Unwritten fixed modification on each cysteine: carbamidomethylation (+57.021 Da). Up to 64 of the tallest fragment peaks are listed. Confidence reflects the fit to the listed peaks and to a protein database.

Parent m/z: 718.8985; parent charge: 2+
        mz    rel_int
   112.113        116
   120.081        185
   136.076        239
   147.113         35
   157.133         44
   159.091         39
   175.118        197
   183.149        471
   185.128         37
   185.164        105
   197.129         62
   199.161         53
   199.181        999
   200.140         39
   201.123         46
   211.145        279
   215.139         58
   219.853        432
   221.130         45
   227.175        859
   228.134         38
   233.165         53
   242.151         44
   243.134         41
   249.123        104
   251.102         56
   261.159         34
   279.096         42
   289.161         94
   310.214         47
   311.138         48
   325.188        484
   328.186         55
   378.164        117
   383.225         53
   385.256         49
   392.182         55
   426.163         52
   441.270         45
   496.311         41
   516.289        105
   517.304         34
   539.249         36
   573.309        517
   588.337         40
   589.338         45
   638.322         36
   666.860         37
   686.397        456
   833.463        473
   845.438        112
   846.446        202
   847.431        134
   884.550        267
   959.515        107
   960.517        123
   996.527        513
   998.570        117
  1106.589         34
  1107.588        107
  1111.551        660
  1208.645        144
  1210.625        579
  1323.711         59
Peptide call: ILVDYFIGNLNR
How sure: 99%
Mods: none
Molecular formula: C67H105N17O18
Calculated monoisotopic mass: 1435.7823 Da
Mass error: +0.1 ppm
Matched intensity: 60%
Bond coverage: 10 of 11
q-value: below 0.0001
Protein: Innexin inx2 (Inx2, Q9V427)
Residues: 161-172
Protein's organism: Drosophila melanogaster
Order taken from the database: N9-L10
Interpreted peaks: imm. F 120.081, imm. Y 136.076, y1 175.118, a2 199.181, int(NL-28) 200.140, b2 227.175, int(NL) 228.134, int(FI-28) 233.165, int(DY-28) 251.102, int(FI) 261.159, int(DY) 279.096, y2 289.161, int(YF) 311.138, int(LVD) 328.186, int(VDY) 378.164, int(DYF) 426.163, b4 441.270, y4 516.289, int(DYFI) 539.249, y5 573.309, y6 686.397, y7 833.463, y8 996.527, y9 1111.551, y10 1210.625, y11 1323.711

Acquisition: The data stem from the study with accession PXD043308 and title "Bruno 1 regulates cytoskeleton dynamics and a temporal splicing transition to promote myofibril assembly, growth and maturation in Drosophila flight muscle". Taxonomy: Drosophila melanogaster. Conditions of this sample: material: flight muscle. Protease for the digest: trypsin. The measurements used Q Exactive HF as the mass spectrometer and HCD for fragmentation.